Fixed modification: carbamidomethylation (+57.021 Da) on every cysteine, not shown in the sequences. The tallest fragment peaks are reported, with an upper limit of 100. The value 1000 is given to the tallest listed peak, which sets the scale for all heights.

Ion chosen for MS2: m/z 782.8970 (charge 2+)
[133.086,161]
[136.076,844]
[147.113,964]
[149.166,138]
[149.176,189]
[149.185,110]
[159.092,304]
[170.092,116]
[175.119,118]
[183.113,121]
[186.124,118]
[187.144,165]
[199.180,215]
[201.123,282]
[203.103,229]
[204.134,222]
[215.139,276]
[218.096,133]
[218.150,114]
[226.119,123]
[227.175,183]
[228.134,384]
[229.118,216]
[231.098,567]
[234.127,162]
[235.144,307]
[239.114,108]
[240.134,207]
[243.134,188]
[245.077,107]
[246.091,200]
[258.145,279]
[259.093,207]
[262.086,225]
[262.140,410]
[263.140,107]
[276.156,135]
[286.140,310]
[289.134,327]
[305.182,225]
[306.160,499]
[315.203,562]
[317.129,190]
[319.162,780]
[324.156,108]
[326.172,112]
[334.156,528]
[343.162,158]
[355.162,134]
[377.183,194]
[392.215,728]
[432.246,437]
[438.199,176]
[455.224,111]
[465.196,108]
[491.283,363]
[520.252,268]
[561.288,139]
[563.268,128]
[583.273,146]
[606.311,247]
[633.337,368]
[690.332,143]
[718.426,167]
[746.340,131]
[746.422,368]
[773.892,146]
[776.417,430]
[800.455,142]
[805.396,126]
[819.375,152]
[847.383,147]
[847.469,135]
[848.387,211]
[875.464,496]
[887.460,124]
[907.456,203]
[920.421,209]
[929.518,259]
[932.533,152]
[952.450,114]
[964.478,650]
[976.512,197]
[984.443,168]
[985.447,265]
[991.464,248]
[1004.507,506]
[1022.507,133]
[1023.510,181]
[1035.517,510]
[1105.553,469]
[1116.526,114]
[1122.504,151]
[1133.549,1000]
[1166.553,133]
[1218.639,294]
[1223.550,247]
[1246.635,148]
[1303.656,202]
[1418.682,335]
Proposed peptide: RSFEIIEEELGDK - 99%
Chemical formula: C68H109N17O25 | Calculated mass: 1563.7781 Da | Error: +0.9 ppm | Bonds covered: 9 of 12 | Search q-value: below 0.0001 | Source protein: Precorrin-8X methylmutase (cbiC, D5RA12) | Position in protein: 13-25 | Stretches of unproven order: R1-E4
Peaks accounted for:
1133.549 b9
147.113 y1
319.162 y3
1004.507 b8
875.464 b7
1105.553 a9
432.246 y4
262.140 y2
633.337 b5
746.422 b6
1418.682 b12
1218.639 a10
520.252 b4
1303.656 b11
976.512 a8
718.426 a6
819.375 y7
1246.635 b10
773.892 precursor-H2O++
690.332 y6
561.288 y5
847.469 a7
1116.526 b9-NH3
Probably mixed in: GDLNMAGMGLDVSTGK/2 at m/z 783.37, with y2 204.134, b3 286.140, y3 305.182, y4 392.215, y5 491.283, y6 606.311, y8 776.417, y9 907.456, y10 964.478, y11 1035.517, y12 1166.553

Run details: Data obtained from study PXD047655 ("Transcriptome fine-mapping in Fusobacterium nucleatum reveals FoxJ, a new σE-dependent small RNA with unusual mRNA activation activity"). Sample source (organism): Fusobacterium nucleatum subsp. nucleatum ATCC 23726. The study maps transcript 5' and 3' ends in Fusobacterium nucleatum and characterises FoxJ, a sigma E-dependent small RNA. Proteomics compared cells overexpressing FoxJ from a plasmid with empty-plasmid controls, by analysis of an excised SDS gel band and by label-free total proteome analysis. Recorded for this sample: strain: ATCC 23726; material: cells; genome: NZ_CP028109.1. Peptides were generated by digestion with trypsin. Fragmentation by HCD; spectra measured on Orbitrap Fusion.